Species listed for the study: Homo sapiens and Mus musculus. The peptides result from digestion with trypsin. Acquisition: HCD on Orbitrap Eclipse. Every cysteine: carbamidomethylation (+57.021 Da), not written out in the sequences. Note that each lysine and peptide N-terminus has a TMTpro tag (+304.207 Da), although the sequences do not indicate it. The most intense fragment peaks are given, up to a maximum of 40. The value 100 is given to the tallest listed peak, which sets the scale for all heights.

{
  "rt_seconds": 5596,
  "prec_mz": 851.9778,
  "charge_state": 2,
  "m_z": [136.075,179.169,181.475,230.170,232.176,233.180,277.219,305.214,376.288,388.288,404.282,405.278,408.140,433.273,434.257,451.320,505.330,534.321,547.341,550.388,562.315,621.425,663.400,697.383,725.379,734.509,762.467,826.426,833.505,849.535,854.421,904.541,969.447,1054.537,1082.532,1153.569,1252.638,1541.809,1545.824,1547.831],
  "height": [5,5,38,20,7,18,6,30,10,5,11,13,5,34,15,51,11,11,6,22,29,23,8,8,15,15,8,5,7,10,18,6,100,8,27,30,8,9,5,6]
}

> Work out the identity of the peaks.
[(136.075, "Imm-Y"), (305.214, "cleaved tag"), (405.278, "a1"), (408.140, "int YED"), (433.273, "b1"), (451.320, "y1"), (534.321, "a2"), (550.388, "y2"), (562.315, "b2"), (621.425, "y3"), (697.383, "a3"), (725.379, "b3"), (734.509, "y4"), (826.426, "a4"), (849.535, "y5"), (854.421, "b4"), (969.447, "b5"), (1054.537, "a6"), (1082.532, "b6"), (1153.569, "b7"), (1252.638, "b8")]

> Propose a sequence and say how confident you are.
QEYEDIAVK
Reliability: very high

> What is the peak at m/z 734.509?
The peak at m/z 734.509 is the ion y4, which here means the last 4 residues (IAVK), charge 1+.

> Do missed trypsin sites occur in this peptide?
Count: 0.

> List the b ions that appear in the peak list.
b1, b2, b3, b4, b5, b6, b7 and b8.

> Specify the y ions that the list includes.
y1, y2, y3, y4 and y5.